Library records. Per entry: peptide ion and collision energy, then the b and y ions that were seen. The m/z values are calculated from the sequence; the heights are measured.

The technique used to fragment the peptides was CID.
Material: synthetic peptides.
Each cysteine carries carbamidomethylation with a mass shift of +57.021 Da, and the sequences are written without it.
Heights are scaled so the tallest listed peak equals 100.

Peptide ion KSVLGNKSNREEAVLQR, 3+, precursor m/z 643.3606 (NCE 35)
315.203 2.0 [b3]; 364.227 2.0 [b7^2];
416.262 2.0 [y3]; 428.287 3.0 [b4];
500.780 7.0 [y8^2]; 515.330 2.0 [y4];
542.815 2.0 [b10^2]; 557.802 3.0 [y9^2];
586.367 9.0 [y5]; 599.351 3.0 [b6];
601.318 22.0 [y10^2]; 607.336 7.0 [b11^2];
665.365 6.0 [y11^2]; 671.857 4.0 [b12^2];
707.376 2.0 [b13^2]; 715.410 3.0 [y6];
722.387 10.0 [y12^2]; 727.446 2.0 [b7];
750.898 66.0 [y13^2]; 756.910 4.0 [b14^2];
807.440 50.0 [y14^2]; 813.452 4.0 [b15^2];
814.478 2.0 [b8]; 844.452 4.0 [y7];
856.974 44.0 [y15^2]; 877.481 7.0 [b16^2];
900.490 100.0 [y16^2]

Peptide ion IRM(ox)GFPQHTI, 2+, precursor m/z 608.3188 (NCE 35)
233.150 3.0 [y2]; 270.192 3.0 [b2];
359.689 4.0 [b6^2]; 370.208 9.0 [y3];
423.718 2.0 [b7^2]; 474.249 2.0 [b4];
492.248 52.0 [b8^2]; 498.267 2.0 [y4];
542.771 100.0 [b9^2]; 551.777 21.0 [y9^2];
595.320 22.0 [y5]; 621.318 29.0 [b5];
718.370 3.0 [b6]; 742.388 1.0 [y6];
799.410 1.0 [y7]; 846.429 27.0 [b7];
946.445 3.0 [y8]; 983.488 7.0 [b8]

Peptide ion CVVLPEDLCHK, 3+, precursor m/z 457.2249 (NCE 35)
260.106 13.0 [b2]; 279.147 7.0 [y4^2];
336.660 9.0 [y5^2]; 359.175 5.0 [b3];
444.202 4.0 [y3]; 449.708 48.0 [y7^2];
472.259 5.0 [b4]; 506.250 26.0 [y8^2];
555.784 100.0 [y9^2]; 557.286 5.0 [y4];
569.312 2.0 [b5]; 605.318 3.0 [y10^2];
672.313 5.0 [y5]; 698.354 1.0 [b6];
813.381 2.0 [b7]; 898.409 8.0 [y7]

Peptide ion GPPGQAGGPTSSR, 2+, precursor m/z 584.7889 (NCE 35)
252.134 4.0 [b3]; 262.151 3.0 [y2];
309.156 5.0 [b4]; 349.183 5.0 [y3];
437.214 20.0 [b5]; 508.251 99.0 [b6];
547.283 15.0 [y5]; 556.278 23.0 [y12^2];
565.273 9.0 [b7]; 604.305 22.0 [y6];
622.294 5.0 [b8]; 661.326 73.0 [y7];
732.363 62.0 [y8]; 820.395 3.0 [b10];
860.422 12.0 [y9]; 907.427 2.0 [b11];
917.444 24.0 [y10]; 994.459 1.0 [b12];
1014.496 100.0 [y11]